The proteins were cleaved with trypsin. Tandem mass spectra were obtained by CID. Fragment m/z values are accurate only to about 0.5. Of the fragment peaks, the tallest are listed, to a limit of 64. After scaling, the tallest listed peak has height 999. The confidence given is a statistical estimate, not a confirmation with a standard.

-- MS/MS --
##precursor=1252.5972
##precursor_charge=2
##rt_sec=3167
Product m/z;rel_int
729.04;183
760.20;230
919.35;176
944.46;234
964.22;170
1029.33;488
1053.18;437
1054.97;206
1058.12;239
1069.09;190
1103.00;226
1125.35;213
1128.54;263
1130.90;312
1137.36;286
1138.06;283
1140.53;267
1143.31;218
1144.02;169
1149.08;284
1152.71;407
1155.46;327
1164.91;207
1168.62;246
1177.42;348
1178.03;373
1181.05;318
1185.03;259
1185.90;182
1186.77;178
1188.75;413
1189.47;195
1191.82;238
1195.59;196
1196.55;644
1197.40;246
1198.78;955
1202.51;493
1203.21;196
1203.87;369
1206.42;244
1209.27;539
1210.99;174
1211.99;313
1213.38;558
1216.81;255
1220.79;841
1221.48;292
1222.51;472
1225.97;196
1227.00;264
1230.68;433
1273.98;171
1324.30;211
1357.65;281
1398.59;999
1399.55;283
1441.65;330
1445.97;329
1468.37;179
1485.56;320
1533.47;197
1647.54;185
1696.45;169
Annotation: 729.04 b8-NH3 | 760.20 y8 | 944.46 y19^2+ | 1203.21 b12 | 1357.65 b14 | 1398.59 y15 | 1399.55 y15 M+1 | 1485.56 y16
Proposed sequence: GSSAVTNELC(+57.02)SPPGSSNVAGTSLSPK (prob. 90%)
Modifications: carbamidomethylation on C10 | Elemental formula: C102H170N30O41S